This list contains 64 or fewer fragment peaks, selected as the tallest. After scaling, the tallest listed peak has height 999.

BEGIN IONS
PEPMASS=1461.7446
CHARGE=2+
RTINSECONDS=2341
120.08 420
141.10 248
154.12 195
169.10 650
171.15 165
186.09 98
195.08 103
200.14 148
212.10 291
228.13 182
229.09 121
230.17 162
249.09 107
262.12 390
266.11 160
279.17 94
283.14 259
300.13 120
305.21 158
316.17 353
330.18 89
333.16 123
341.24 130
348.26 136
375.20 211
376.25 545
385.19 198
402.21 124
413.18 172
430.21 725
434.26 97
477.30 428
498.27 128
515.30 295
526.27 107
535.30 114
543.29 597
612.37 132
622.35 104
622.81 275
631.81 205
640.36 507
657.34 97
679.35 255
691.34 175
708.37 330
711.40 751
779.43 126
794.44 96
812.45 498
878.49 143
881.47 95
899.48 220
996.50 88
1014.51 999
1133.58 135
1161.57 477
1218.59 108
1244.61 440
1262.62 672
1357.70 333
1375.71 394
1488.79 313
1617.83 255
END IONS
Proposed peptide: (tmtpro)-ATYATSDFTLLELNNAANPAFNLF (confident)
Modifications: a TMTpro tag on the N-terminus
Molecular formula: C128[13C]7H201N29[15N]2O41
Calculated mass: 2921.4772 Da
Share of listed intensity explained: 79%
Bond coverage: 14 of 23
From protein: Protease 1 (P15636)
Location: 312-335
Organism: Achromobacter lyticus
Neutral mass: 2921.475 Da
Termini: one end was not made by the enzyme
Order taken from the database: L13-N18, P19-N22, L23-F24
Assigned peaks: 279.17 (y(2)) | 708.37 (y(6)) | 376.25 (b(1)) | 477.30 (b(2)) | 640.36 (b(3)) | 711.40 (b(4)) | 812.45 (b(5)) | 899.48 (b(6)) | 1014.51 (b(7)) | 1161.57 (b(8)) | 1262.62 (b(9)) | 1375.71 (b(10)) | 1488.79 (b(11)) | 1617.83 (b(12)) | 375.20 (y(3)-H2O) | 691.34 (y(6)-NH3) | 622.35 (b(3)-H2O) | 794.44 (b(5)-H2O) | 881.47 (b(6)-H2O) | 996.50 (b(7)-H2O) | 1244.61 (b(9)-H2O) | 1357.70 (b(10)-H2O) | 348.26 (a(1)) | 612.37 (a(3)) | 1133.58 (a(8)) | 141.10 (internal-PA-CO) | 169.10 (internal-PA) | 186.09 (internal-NA) | 200.14 (internal-LN-CO) | 212.10 (internal-NP) | 228.13 (internal-LN) | 229.09 (internal-NN) | 262.12 (internal-FN) | 283.14 (internal-ANP) | 300.13 (internal-NNA) | 316.17 (internal-PAF) | 333.16 (internal-AFN) | 430.21 (internal-NPAF) | 543.29 (internal-PAFNL) | 120.08 (Imm-F) | 305.21 (cleaved tag)

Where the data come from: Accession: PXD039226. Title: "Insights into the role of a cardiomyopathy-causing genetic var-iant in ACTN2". Source species: Mus musculus. E15.5 ventricular samples prepared and TMTpro 16-plex labelled with the EasyPep mini MS sample prep kit; LC-MS/MS on a Q Exactive HF; Proteome Discoverer 2.2 search against UniProt at 5% FDR. The digest was prepared with trypsin. Measurements were performed with Q Exactive HF as the instrument.